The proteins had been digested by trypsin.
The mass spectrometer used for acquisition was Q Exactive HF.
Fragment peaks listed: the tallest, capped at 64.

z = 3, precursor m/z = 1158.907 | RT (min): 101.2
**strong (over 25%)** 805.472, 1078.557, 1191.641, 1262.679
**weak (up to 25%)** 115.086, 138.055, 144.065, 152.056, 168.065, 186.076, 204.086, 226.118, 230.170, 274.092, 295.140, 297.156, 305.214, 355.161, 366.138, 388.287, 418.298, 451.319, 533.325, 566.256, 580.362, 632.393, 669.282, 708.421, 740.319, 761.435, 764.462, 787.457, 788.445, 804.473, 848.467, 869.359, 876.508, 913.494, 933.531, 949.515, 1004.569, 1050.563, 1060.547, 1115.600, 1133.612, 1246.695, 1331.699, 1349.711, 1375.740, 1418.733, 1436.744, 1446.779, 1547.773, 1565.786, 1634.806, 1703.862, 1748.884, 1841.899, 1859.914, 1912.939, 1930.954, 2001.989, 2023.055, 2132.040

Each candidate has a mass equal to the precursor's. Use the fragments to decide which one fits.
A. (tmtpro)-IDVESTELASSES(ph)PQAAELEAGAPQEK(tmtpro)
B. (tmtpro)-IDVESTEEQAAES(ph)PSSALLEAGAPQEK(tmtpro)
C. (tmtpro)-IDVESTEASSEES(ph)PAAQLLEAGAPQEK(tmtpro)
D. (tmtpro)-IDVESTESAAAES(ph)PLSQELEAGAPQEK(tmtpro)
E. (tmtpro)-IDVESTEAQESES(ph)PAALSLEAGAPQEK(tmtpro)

A
Matched ions (b and y): 23 for A, 16 for B, 16 for C, 17 for D and 16 for E.

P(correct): 99%
Fragment annotation:
226.118,internal-PQ
297.156,internal-PQA
305.214,intact tag
355.161,internal-PQE
418.298,b1
451.319,y1
533.325,b2
580.362,y2
632.393,b3
708.421,y3
761.435,b4
787.457,y4-H2O
788.445,y4-NH3
805.472,y4
848.467,b5
876.508,y5
933.531,y6
949.515,b6
1004.569,y7
1050.563,a7
1060.547,b7-H2O
1078.557,b7
1115.600,y8-H2O
1133.612,y8
1191.641,b8
1246.695,y9
1262.679,b9
1331.699,b10-H2O
1349.711,b10
1375.740,y10
1418.733,b11-H2O
1436.744,b11
1446.779,y11
1547.773,b12-H2O
1565.786,b12
1634.806,b13-H3PO4
1859.914,b15-H3PO4
1930.954,b16-H3PO4
2001.989,b17-H3PO4